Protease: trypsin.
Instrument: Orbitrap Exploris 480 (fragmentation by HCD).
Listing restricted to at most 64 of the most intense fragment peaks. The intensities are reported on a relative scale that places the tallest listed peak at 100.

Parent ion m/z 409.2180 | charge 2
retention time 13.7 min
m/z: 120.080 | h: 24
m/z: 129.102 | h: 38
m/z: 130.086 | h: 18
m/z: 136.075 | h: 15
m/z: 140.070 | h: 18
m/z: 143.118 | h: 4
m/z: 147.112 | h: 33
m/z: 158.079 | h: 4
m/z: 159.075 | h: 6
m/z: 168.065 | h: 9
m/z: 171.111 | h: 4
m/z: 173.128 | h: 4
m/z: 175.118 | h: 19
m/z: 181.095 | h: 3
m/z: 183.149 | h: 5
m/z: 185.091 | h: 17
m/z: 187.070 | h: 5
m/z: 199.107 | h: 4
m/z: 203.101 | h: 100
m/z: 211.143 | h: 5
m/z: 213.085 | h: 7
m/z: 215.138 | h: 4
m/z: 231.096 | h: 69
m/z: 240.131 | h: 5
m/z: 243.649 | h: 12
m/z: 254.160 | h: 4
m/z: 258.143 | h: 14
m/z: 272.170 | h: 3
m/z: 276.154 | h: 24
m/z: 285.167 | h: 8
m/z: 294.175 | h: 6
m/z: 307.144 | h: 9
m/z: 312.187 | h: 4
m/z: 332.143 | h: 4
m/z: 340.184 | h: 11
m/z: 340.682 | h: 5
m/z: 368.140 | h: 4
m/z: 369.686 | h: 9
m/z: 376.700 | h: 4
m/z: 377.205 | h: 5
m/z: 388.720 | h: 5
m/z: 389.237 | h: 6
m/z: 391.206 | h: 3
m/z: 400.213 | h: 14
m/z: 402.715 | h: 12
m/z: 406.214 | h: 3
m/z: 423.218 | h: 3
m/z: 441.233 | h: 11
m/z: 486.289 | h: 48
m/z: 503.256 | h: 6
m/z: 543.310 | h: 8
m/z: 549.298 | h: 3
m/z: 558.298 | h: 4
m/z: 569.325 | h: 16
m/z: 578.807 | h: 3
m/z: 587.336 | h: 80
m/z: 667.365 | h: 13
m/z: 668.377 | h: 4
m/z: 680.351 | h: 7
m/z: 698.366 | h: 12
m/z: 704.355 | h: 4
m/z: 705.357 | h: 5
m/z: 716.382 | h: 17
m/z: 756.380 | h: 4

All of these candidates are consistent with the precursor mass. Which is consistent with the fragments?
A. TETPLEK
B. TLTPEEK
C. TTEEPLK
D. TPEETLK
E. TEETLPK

A. b and y ions matched to peaks: 10 for A, 4 for B, 6 for C, 3 for D and 5 for E.

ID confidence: near certain
Peak assignments:
203.10  a2+
587.34  y5+
231.10  b2+
486.29  y4+
129.10  y1-H2O+
147.11  y1+
276.15  y2+
130.09  y1-NH3+
716.38  y6+
569.33  y5-H2O+
258.14  y2-H2O+
400.21  parent-H2O++
698.37  y6-H2O+
243.65  y4++
441.23  internal ETPL
340.18  internal PLE
285.17  y5-H2O++
213.09  b2-H2O+
294.18  y5++
389.24  y3+
183.15  internal PL-CO
211.14  internal PL
199.11  internal TP
332.14  b3+
312.19  internal TPL
171.11  internal TP-CO
181.10  internal TP-H2O